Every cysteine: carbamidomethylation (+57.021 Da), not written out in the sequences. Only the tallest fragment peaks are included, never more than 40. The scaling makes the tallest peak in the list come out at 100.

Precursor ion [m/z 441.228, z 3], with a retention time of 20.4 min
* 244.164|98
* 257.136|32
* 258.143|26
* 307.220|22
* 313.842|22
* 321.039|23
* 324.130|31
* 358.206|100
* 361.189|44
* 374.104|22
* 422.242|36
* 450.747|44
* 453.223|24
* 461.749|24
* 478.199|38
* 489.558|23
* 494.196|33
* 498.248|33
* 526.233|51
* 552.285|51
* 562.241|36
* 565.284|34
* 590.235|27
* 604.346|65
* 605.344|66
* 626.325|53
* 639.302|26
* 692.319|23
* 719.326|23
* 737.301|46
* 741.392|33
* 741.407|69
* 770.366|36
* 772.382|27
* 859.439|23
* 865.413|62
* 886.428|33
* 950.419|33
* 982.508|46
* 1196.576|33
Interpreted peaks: y2 at 244.16 | y3 at 358.21 | y5 at 604.35 | y6 at 741.41 | b7 at 865.41 | y9-CH4SO at 982.51 | internal FVN at 361.19 | internal HFVN at 498.25
Assignment: KFGM(ox)THFVNPK (confidence 99%)
PTMs: oxidation on M4; Molecular formula: C61H92N16O15S; Share of listed intensity explained: 33%; Source protein: S-(hydroxymethyl)glutathione dehydrogenase (CCNA_02601, A0A0H3CCJ0); Protein positions: 229-239; Order not fixed by the main ion series: K1-T5, P10-K11

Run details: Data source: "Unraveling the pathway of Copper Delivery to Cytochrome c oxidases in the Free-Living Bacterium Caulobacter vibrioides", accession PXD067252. The sample material stems from Caulobacter vibrioides NA1000. The sample: strain: NA1000; material: whole cells. Protease used: trypsin. Acquisition was done on timsTOF Pro.